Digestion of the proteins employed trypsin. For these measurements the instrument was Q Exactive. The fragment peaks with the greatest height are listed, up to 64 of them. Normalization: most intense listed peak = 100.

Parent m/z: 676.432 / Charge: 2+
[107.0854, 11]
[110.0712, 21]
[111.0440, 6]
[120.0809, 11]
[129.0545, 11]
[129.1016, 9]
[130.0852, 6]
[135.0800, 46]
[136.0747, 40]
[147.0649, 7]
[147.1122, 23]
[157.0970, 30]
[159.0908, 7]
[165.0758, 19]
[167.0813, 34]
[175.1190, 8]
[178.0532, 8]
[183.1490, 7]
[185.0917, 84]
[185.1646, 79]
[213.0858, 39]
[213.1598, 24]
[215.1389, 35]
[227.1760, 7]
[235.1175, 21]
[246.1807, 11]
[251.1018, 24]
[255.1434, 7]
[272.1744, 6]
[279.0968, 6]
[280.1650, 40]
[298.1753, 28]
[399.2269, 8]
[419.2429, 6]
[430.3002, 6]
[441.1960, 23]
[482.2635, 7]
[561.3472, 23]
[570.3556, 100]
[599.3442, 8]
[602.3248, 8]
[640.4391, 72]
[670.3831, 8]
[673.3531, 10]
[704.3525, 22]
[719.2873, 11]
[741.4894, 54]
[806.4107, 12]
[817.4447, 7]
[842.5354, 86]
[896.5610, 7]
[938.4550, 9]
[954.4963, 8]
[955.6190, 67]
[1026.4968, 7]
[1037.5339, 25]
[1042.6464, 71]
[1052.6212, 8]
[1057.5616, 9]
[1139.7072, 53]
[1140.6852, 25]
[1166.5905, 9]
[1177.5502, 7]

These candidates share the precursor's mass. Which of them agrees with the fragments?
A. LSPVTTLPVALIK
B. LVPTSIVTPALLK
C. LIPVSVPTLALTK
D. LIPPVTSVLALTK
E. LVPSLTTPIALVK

LVPSLTTPIALVK (E). Number of matched b and y ions: 5 for A, 6 for B, 3 for C, 2 for D and 11 for E.

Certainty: almost certain, 99%
Explained peaks:
mz,ion
129.1016,y1-H2O
130.0852,y1-NH3
147.1122,y1
157.0970,int PS-CO
167.0813,int PS-H2O
185.0917,int PS
185.1646,a2
213.1598,b2
215.1389,int LT
246.1807,y2
280.1650,int PSL-H2O
298.1753,int PSL
399.2269,int PSLT
430.3002,y4
561.3472,y11-H2O++
570.3556,y11++
640.4391,y6
741.4894,y7
842.5354,y8
955.6190,y9
1042.6464,y10
1139.7072,y11